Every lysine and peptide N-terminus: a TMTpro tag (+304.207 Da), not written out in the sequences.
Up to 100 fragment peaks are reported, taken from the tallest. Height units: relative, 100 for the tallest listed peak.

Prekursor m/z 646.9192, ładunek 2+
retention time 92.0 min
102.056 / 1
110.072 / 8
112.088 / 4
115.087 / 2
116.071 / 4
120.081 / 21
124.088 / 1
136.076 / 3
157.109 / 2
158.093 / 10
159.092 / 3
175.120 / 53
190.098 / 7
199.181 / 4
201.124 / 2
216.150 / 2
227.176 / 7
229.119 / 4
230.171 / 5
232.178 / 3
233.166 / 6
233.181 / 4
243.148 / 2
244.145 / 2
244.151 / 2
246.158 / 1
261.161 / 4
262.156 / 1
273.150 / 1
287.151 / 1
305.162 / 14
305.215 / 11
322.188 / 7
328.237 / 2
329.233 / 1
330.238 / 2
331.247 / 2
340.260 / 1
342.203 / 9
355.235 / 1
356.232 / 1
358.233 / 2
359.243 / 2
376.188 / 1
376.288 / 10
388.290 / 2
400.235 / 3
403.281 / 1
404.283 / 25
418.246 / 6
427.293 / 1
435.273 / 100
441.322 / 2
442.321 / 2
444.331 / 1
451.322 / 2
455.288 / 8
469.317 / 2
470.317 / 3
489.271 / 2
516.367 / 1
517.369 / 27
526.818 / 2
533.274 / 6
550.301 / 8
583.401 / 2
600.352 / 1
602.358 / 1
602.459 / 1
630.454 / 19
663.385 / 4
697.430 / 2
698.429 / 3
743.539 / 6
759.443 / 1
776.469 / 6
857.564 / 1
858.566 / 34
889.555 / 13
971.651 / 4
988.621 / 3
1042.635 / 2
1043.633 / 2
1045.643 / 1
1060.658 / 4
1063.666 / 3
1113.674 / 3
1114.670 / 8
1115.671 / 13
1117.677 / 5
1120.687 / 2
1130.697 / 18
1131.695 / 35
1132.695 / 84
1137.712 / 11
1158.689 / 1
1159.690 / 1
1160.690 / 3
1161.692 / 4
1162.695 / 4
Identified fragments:
y1: 175.120
y2: 322.188
y3: 435.273
y4: 550.301
y5: 663.385
y6: 776.469
y7: 889.555
b1: 404.283
b2: 517.369
b3: 630.454
b4: 743.539
b5: 858.566
b6: 971.651
y1-H2O: 157.109
y1-NH3: 158.093
y2-NH3: 305.162
y3-NH3: 418.246
y4-NH3: 533.274
y6-NH3: 759.443
a1: 376.288
a3: 602.459
int(II-CO): 199.181
int(LD-CO): 201.124
int(II): 227.176
int(LD): 229.119
int(LF-CO): 233.166
int(LF): 261.161
int(IIL): 340.260
int(ILD): 342.203
int(DLF): 376.188
int(IILD): 455.288
int(LDLF): 489.271
imm(R-NH3): 112.088
imm(F): 120.081
intact tag: 305.215
Best match: VIILDLFR - high
PTMs: only the fixed ones
Theoretical neutral mass: 1291.8188 Da
Share of listed intensity explained: 59%
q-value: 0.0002
Taxon: Mus musculus
Measured neutral mass: 1291.824 Da
Stretches of unproven order: none

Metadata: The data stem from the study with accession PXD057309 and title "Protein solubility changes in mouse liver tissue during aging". Sample origin: Mus musculus. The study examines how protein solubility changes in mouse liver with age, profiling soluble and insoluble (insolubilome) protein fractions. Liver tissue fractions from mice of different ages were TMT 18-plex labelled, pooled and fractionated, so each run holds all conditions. Recorded for this sample: run type: fraction series; material: liver; fraction: 22. The peptides come from proteins digested with trypsin. Acquisition: HCD on Orbitrap Exploris 480.